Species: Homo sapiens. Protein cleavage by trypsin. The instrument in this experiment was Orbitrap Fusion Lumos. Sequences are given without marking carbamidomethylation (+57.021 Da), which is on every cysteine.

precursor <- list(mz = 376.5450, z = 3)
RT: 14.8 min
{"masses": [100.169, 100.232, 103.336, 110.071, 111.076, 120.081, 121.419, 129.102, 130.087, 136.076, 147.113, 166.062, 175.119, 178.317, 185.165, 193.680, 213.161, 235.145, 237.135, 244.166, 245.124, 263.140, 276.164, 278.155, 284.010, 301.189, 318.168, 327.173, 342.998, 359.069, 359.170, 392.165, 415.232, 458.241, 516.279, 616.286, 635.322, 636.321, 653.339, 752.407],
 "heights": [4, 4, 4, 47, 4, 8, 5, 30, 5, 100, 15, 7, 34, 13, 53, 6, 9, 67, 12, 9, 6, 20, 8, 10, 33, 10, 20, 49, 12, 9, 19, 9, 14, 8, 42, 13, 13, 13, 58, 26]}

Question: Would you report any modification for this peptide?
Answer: The answer is no.

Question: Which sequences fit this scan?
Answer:
#1 LVYVHTNGPK | 0.99

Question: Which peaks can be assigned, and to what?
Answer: immonium H 110.071 | immonium H isotope 111.076 | y1-H2O 129.102 | y1-NH3 130.087 | immonium Y 136.076 | y1 147.113 | a2 185.165 | b2 213.161 | VY-CO internal 235.145 | VH internal 237.135 | y2 244.166 | VY internal 263.140 | y3 301.189 | y6-H2O++ 318.168 | y6++ 327.173 | y4 415.232 | y8++ 458.241 | y5 516.279 | y6-H2O 635.322 | y6 653.339 | y7 752.407

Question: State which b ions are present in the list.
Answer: b2.

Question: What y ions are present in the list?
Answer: y1, y2, y3, y4, y5, y6, y7 and y8.